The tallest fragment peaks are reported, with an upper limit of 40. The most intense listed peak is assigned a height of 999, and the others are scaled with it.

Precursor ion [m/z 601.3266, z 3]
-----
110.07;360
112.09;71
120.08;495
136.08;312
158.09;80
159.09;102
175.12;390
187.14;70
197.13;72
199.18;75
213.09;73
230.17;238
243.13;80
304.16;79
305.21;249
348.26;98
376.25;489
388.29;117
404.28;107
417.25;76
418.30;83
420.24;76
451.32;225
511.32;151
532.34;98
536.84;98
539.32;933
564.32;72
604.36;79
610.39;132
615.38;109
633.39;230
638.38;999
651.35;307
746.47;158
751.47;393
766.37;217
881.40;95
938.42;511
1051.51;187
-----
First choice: (tmtpro)-AYVLLGDDSFLER
Match probability: 99%
Precursor error: -0.2 ppm
Share of listed intensity explained: 73%
Backbone bonds with an ion: 12 of 12
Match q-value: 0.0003
Organism: Homo sapiens
Precursor neutral mass: 1800.958 Da
Explained peaks: {"112.09": "R-NH3 immonium", "120.08": "F immonium", "136.08": "Y immonium", "158.09": "y1-NH3", "175.12": "y1", "243.13": "int(LE)", "304.16": "y2", "305.21": "whole tag", "348.26": "a1", "376.25": "b1", "417.25": "y3", "511.32": "a2", "539.32": "b2", "564.32": "y4", "610.39": "a3", "638.38": "b3", "651.35": "y5", "751.47": "b4", "766.37": "y6", "881.40": "y7", "938.42": "y8", "1051.51": "y9"}

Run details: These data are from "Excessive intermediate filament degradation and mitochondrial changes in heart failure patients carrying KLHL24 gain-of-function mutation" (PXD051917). Sampled organism(s): Homo sapiens. Digestion of the proteins employed trypsin. Instrument used: Orbitrap Exploris 480. Fragmentation used: HCD.